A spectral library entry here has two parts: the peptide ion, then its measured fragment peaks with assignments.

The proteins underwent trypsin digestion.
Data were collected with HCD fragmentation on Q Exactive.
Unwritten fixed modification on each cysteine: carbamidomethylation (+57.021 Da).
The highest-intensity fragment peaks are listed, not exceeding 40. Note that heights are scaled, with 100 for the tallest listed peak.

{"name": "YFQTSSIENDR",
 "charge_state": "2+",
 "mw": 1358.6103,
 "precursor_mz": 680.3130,
 "data": [[96.776, 15.3], [101.071, 44.3, "imm. Q"], [120.081, 37.2, "imm. F"], [136.076, 66.2, "imm. Y"], [161.081, 12.9], [171.148, 13.5], [172.108, 13.1], [175.119, 32.9, "y1"], [185.129, 8.3], [187.071, 15.9], [200.103, 10.7], [254.149, 16.3], [272.161, 8.1], [276.135, 13.9, "internal-FQ"], [283.144, 100.0, "a2"], [311.139, 30.0, "b2"], [404.188, 13.2, "y3"], [417.714, 57.9], [439.198, 12.5, "b3"], [441.748, 9.7], [466.240, 48.7], [516.242, 35.4, "y9-H2O 2+"], [533.231, 39.5, "y4"], [646.315, 24.8, "y5"], [671.327, 15.7], [678.319, 18.9], [733.347, 39.0, "y6"], [820.379, 61.8, "y7"], [853.405, 16.5], [881.480, 22.6], [882.487, 31.8], [894.432, 37.4], [921.427, 90.7, "y8"], [932.421, 10.2], [1031.477, 12.7, "y9-H2O"], [1032.457, 16.0, "y9-NH3"], [1049.484, 59.0, "y9"], [1052.500, 73.3], [1198.557, 34.0], [1199.577, 20.1]]}
Assignment confidence: 0.99

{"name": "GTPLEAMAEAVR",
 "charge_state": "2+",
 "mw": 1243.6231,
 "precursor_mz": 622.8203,
 "data": [[86.097, 41.7, "imm. L/I"], [96.776, 13.0], [101.071, 22.0], [120.081, 28.0], [129.102, 8.6], [131.081, 11.3, "a2"], [136.076, 45.0], [143.118, 16.6], [159.076, 10.2, "b2"], [175.119, 27.9, "y1"], [183.149, 67.4, "internal-PL-CO"], [187.144, 10.9], [201.123, 10.4], [211.144, 48.6, "internal-PL"], [214.155, 20.7], [215.139, 6.7], [238.119, 15.3, "b3-H2O"], [242.149, 9.2], [340.187, 31.1, "internal-PLE"], [345.224, 12.1, "y3"], [371.240, 8.3], [396.234, 15.5], [411.224, 16.4, "internal-PLEA"], [474.267, 10.7, "y4"], [480.251, 7.7], [543.784, 98.0, "y10 2+"], [545.304, 31.4, "y5"], [613.809, 16.6, "precursor-H2O 2+"], [637.345, 10.7], [676.344, 42.2, "y6"], [730.362, 7.3, "y7-NH3"], [747.382, 84.4, "y7"], [768.393, 9.8], [785.434, 9.8], [786.400, 6.1], [801.400, 8.6], [818.424, 13.0], [876.424, 100.0, "y8"], [989.509, 29.2, "y9"], [1086.561, 19.6, "y10"]]}
Assignment confidence: 0.99

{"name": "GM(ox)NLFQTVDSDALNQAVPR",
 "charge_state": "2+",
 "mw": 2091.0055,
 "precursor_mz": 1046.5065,
 "data": [[175.119, 26.4, "y1"], [199.181, 36.8], [205.064, 16.1, "b2"], [227.175, 15.5], [263.139, 53.2], [269.112, 17.9], [272.172, 100.0, "y2"], [319.107, 41.1, "b3"], [371.240, 18.9, "y3"], [404.195, 22.6, "a4"], [406.161, 19.7], [432.189, 32.0, "b4"], [449.203, 21.3], [519.245, 18.7], [548.274, 16.0], [562.230, 17.0, "b5-NH3"], [579.260, 16.9, "b5"], [590.283, 27.5], [684.381, 23.4, "y6"], [809.398, 19.9], [837.384, 14.6], [868.504, 19.5, "y8"], [984.451, 17.3], [1070.558, 31.4, "y10"], [1170.626, 14.8], [1185.587, 79.2, "y11"], [1230.658, 29.6], [1263.623, 17.0], [1279.641, 85.5], [1281.626, 21.4], [1284.657, 42.3, "y12"], [1385.706, 68.2, "y13"], [1388.730, 15.7], [1421.761, 18.6], [1496.744, 18.2, "y14-NH3"], [1513.767, 43.6, "y14"], [1660.835, 47.9, "y15"], [1827.872, 19.3], [1828.865, 47.6], [1829.771, 22.9]]}
Assignment confidence: 0.99